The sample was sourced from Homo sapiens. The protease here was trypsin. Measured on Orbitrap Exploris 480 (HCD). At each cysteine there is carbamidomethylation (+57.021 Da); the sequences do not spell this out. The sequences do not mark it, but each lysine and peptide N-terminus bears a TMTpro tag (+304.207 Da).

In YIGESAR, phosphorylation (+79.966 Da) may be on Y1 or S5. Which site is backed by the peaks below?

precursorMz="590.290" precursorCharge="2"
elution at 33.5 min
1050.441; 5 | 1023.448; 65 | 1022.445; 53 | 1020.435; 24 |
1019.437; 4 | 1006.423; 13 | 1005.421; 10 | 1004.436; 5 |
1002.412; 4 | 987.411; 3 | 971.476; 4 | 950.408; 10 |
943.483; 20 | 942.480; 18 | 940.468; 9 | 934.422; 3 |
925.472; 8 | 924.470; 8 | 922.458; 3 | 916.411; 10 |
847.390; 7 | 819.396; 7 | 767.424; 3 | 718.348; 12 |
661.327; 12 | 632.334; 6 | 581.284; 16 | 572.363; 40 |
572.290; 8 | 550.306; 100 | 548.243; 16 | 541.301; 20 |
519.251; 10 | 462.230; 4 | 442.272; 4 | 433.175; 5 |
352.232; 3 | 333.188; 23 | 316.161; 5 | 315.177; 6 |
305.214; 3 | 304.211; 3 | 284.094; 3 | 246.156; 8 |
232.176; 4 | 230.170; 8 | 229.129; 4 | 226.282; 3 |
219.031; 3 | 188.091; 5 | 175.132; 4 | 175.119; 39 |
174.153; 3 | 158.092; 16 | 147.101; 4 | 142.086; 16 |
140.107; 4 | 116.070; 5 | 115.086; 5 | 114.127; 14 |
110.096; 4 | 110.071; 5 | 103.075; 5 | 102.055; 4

The modification is assigned to Y1: Y(ph)IGESAR. Modification at Y1 explains y3+ at 333.188, b1+ at 548.243 and b3+ at 718.348; modification at S5 does not.

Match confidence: almost certain
Annotation: y1+ = 175.119, y2+ = 246.156, y3+ = 333.188, y4+ = 462.230, y5+ = 519.251, y6+ = 632.334, b1+ = 548.243, b2+ = 661.327, b3+ = 718.348, b4+ = 847.390, b5+ = 934.422, y1-NH3+ = 158.092, y2-NH3+ = 229.129, y3-H2O+ = 315.177, y3-NH3+ = 316.161, b5-H2O+ = 916.411, a4+ = 819.396, precursor-H3PO4++ = 541.301, precursor-H2O++ = 581.284, E immonium = 102.055, tag ion = 305.214